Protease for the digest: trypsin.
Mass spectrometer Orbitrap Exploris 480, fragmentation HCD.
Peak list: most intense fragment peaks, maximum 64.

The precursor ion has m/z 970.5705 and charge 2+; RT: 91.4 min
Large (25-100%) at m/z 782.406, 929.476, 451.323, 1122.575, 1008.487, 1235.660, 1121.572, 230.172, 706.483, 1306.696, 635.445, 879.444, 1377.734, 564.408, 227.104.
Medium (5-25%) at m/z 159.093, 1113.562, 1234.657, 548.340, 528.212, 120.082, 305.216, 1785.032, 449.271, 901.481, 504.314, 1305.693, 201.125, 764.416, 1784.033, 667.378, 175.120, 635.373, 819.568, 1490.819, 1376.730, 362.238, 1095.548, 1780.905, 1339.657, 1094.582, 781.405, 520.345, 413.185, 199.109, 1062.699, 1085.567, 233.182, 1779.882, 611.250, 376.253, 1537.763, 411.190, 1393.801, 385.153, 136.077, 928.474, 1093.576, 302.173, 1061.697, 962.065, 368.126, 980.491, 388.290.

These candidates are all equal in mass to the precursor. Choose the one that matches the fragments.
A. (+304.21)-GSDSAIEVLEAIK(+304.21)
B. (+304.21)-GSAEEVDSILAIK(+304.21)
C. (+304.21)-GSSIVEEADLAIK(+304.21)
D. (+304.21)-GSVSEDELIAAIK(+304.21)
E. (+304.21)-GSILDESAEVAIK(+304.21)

D, peptide (+304.21)-GSVSEDELIAAIK(+304.21). In terms of matched b and y ions, the counts are 7 for A, 7 for B, 7 for C, 17 for D and 7 for E.

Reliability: 0.99
Assigned peaks: y(1) = 451.323 | b(7) = 1008.487 | b(8) = 1121.572 | y(4) = 706.483 | y(3) = 635.445 | b(6) = 879.444 | y(2) = 564.408 | b(9) = 1234.657 | b(3) = 548.340 | intact tag = 305.216 | b(2) = 449.271 | b(10) = 1305.693 | b(5) = 764.416 | b(4) = 635.373 | y(5) = 819.568 | b(11) = 1376.730 | b(1) = 362.238 | a(3) = 520.345 | a(8) = 1093.576 | y(7) = 1061.697 | parent-NH3++ = 962.065 | a(7) = 980.491